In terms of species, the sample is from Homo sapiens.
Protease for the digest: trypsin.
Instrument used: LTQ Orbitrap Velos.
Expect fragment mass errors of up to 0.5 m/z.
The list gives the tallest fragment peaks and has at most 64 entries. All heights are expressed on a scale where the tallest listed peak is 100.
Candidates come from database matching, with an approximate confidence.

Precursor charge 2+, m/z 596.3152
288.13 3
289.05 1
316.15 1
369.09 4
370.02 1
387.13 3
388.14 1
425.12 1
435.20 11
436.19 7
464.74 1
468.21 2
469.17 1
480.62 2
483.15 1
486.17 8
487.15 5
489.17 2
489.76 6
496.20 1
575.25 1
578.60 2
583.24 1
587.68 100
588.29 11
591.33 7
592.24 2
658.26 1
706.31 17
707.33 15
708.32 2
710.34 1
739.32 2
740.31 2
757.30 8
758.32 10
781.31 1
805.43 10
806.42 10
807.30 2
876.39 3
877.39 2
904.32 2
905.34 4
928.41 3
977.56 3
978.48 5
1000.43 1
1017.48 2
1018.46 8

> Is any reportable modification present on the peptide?
No modifications to list.

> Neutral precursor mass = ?
Result 1190.616 Da; calc: (m/z − 1.00728) × 2.

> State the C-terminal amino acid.
Serine, written S.

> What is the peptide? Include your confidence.
VDTATLRSELS
ID confidence: 0.99

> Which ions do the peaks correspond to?
435.20 = y4; 591.33 = y5; 805.43 = y7; 876.39 = y8; 977.56 = y9; 489.76 = y9++; 387.13 = b4; 757.30 = b7; 369.09 = b4-H2O; 288.13 = a3; 587.68 = precursor-H2O++; 588.29 = precursor-NH3++; 370.02 = b4-H2O isotope; 592.24 = y5 isotope

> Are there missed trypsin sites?
Yes, 1; the enzyme did not cut after R7.

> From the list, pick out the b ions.
b4 and b7.